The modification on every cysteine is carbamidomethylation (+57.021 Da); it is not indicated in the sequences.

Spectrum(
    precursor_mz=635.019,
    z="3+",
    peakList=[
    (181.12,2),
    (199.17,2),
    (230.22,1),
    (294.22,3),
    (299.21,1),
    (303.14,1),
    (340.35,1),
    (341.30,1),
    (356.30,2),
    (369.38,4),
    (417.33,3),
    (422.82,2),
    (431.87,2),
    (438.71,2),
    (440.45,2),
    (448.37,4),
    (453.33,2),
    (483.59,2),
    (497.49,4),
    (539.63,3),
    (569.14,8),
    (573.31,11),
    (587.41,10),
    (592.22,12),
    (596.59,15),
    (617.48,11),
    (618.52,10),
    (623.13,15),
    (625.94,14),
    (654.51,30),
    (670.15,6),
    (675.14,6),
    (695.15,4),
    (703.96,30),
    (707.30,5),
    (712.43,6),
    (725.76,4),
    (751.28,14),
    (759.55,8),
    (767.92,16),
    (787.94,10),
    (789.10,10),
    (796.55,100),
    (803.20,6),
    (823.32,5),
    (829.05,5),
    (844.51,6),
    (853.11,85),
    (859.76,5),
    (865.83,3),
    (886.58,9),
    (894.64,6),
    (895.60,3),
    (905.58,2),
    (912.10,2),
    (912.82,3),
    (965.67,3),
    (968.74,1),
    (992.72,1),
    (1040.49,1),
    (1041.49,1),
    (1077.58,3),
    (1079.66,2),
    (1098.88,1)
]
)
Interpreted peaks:
417.33 → y4
448.37 → y8^2+
625.94 → y11^2+
654.51 → y12^2+
703.96 → y13^2+
767.92 → y14^2+
796.55 → y15^2+
853.11 → y16^2+
199.17 → b2
369.38 → b4
573.31 → b11^2+
181.12 → b2-H2O
294.22 → b3-H2O
569.14 → y10^2+ or y16^3+
Sequence: [Delta:H(2)C(2)]-ATIGQVGNLQHELVNVGK
Chance of being right: 0.85
Competing matches: none found
Monoisotopic mass: 1902.0323 Da
Share of listed intensity explained: 56%
Bonds covered: 9 of 17
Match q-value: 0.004
Measured neutral mass: 1902.035 Da

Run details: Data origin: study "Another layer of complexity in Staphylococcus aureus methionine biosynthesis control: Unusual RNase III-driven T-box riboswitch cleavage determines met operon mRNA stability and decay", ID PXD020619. Source organism: Staphylococcus aureus subsp. aureus str. Newman. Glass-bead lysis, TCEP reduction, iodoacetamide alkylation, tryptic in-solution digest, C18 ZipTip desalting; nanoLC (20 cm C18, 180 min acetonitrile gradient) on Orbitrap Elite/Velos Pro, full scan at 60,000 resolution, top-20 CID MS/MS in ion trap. The sample: strain: Newman; material: cells; medium: chemically defined medium without methionine; treatment: methionine addition after methionine deprivation; dose: 10 mM methionine. Protein cleavage by trypsin. Expect fragment mass errors of up to 0.5 m/z.